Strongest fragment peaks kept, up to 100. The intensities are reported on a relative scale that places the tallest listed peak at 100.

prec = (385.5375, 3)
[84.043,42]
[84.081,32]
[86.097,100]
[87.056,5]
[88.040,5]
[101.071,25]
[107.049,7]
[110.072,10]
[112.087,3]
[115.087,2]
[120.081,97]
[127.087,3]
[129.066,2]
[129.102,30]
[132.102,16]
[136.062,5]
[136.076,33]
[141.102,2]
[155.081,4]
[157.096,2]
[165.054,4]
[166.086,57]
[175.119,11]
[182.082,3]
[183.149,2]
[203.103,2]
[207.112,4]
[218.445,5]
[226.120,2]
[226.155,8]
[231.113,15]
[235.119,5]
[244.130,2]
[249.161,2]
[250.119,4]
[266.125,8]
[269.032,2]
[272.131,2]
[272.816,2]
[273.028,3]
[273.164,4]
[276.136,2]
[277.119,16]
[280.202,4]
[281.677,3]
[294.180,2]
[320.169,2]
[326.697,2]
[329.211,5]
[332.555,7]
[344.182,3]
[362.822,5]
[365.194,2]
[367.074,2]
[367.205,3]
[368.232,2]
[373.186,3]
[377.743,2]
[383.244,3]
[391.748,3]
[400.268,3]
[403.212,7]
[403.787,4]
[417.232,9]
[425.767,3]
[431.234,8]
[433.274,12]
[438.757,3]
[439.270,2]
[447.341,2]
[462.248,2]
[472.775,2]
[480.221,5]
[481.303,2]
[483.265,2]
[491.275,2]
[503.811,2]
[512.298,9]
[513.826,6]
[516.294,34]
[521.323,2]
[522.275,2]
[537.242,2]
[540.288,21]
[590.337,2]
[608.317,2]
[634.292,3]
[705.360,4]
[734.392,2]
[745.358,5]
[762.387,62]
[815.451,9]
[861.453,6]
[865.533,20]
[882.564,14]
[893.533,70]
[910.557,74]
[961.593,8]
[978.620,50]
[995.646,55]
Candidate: KPHQVDGVQF (prob. 0.99)
Mods: none
Formula: C52H79N15O15
Calculated monoisotopic mass: 1153.5880 Da
Error: +2.3 ppm
Cleavages seen: 7 of 9
Source protein: Transcriptional regulator ATRX (ATRX, P46100)
Position in protein: 1561-1570
Order not shown by the fragments: K1-P2, H3-Q4
Peak annotations: immonium Q-NH3 = 84.04, immonium K-NH3 = 84.08, immonium D = 88.04, immonium Q = 101.07, immonium H = 110.07, immonium F = 120.08, y1+ = 166.09, b2+ = 226.16, y2-H2O+ = 276.14, y2-NH3+ = 277.12, b6-H2O++ = 344.18, internal HQV = 365.19, b7-NH3++ = 373.19, b8++ = 431.23, internal PHQV = 462.25, internal HQVD = 480.22, b4+ = 491.28, b5+ = 590.34, internal PHQVDG = 634.29, b6+ = 705.36, a7+ = 734.39, b7-NH3+ = 745.36, b7+ = 762.39, b8+ = 861.45

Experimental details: In terms of species, the sample is from Homo sapiens. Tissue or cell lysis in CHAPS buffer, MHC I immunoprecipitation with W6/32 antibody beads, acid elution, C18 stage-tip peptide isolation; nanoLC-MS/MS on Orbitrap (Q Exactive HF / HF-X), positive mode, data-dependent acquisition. Undigested sample; no protease applied.